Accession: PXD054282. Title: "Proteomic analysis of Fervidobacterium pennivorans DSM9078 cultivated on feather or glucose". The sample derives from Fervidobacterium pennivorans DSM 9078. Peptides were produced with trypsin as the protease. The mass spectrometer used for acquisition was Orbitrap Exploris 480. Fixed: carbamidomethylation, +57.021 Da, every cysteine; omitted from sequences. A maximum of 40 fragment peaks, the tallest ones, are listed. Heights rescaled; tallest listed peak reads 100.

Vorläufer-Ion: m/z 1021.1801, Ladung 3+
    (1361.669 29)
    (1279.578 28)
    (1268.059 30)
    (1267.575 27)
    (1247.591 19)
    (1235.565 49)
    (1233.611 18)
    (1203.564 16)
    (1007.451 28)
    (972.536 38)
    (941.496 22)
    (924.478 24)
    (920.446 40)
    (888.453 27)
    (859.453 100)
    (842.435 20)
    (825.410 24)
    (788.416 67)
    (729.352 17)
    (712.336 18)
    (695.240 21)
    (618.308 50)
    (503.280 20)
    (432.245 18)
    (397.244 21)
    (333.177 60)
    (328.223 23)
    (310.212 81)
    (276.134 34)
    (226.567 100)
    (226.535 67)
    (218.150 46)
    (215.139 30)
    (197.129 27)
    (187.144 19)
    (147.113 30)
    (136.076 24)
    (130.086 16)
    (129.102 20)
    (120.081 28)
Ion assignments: 147.113 = y_1 | 218.150 = y_2 | 333.177 = y_3 | 432.245 = y_4 | 503.280 = y_5 | 618.308 = y_6 | 788.416 = y_8 | 859.453 = y_9 | 972.536 = y_10 | 1233.611 = y_12 | 1361.669 = y_14 | 729.352 = b_7 | 842.435 = b_8 | 941.496 = b_9 | 129.102 = y_1-H2O | 130.086 = y_1-NH3 | 825.410 = b_8-NH3 | 924.478 = b_9-NH3 | 276.134 = FQ internal | 120.081 = immonium F
Leading candidate: INTTGNQLVFQIGANEGANM[Oxidation]IAGIDAVDAK
Confidence: 90%
Elemental formula: C130H213N37O46S | Monoisotopic mass: 3060.5186 Da | Intensity explained: 49% | Cleavages seen: 14 of 29 | Protein match: Flagellin (Ferpe_1852, H9UEF9) | Protein positions: 253-282 | Precursor neutral mass: 3060.518 Da | Residues the ladder does not order: I1-Q7, F10-E16, G17-A18, N19-M20, G23-I24